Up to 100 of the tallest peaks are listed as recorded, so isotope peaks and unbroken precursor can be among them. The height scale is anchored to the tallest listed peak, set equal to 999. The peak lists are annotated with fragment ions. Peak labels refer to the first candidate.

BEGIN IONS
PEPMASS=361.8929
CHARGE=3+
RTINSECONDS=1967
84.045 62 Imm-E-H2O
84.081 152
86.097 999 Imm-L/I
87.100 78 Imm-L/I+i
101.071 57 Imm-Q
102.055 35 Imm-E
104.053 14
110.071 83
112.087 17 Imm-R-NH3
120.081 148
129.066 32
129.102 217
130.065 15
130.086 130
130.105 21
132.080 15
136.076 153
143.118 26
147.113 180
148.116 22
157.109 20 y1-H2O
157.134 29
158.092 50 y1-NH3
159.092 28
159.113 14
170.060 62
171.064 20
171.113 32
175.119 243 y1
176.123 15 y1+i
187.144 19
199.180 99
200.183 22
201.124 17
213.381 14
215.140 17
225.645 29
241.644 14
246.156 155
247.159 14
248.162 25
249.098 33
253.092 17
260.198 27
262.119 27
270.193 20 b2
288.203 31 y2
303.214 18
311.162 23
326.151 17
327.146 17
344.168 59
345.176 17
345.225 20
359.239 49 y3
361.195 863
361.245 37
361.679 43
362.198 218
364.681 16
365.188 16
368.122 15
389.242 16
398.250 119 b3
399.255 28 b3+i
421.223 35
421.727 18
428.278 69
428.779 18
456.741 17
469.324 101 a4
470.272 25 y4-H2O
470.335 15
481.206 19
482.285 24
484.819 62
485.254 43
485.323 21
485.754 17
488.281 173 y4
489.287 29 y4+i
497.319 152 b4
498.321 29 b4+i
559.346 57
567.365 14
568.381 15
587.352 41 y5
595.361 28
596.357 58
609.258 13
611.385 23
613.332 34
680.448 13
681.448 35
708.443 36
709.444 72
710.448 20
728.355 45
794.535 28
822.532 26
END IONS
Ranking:
1. RLQVVEAIR, 50%
2. RLQVVEALR, 50%
I/L variants: identical fragment masses.
Measured neutral mass: 1082.657 Da

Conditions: Sample source (organism): Maribacter sp. MAR_2009_72. Recorded for this sample: strain: MAR_2009_72 (DSM 29384); material: cells; medium: HaHa_100V with 0.3 g/L casamino acids; treatment: galactose; dose: 2 g/L; time: harvest at OD600 0.25. The sample was digested using trypsin. Run on Q Exactive HF, fragmented with HCD.